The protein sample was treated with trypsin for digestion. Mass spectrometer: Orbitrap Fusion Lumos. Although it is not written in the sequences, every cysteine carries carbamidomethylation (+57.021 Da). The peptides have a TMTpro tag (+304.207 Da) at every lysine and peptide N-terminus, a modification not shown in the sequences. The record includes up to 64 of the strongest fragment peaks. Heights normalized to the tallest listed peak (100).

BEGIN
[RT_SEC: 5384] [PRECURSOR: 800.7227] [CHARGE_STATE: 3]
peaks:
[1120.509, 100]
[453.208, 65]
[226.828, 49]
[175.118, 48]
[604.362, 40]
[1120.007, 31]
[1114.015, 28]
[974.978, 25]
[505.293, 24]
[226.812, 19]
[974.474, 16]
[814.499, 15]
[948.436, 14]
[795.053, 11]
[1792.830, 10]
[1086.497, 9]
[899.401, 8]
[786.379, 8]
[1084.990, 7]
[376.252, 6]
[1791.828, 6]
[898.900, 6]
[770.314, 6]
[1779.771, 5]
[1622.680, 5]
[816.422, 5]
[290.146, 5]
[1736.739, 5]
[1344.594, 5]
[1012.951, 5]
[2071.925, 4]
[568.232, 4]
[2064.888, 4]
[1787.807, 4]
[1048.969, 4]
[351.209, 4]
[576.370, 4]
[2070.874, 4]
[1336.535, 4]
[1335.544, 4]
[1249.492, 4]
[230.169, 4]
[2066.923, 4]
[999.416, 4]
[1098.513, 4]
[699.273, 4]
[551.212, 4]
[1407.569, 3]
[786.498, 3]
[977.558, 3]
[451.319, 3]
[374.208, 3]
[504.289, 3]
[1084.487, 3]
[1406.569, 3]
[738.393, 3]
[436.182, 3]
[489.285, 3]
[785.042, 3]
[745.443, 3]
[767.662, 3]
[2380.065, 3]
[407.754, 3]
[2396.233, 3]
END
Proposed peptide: no confident match
Neutral mass: 2399.146 Da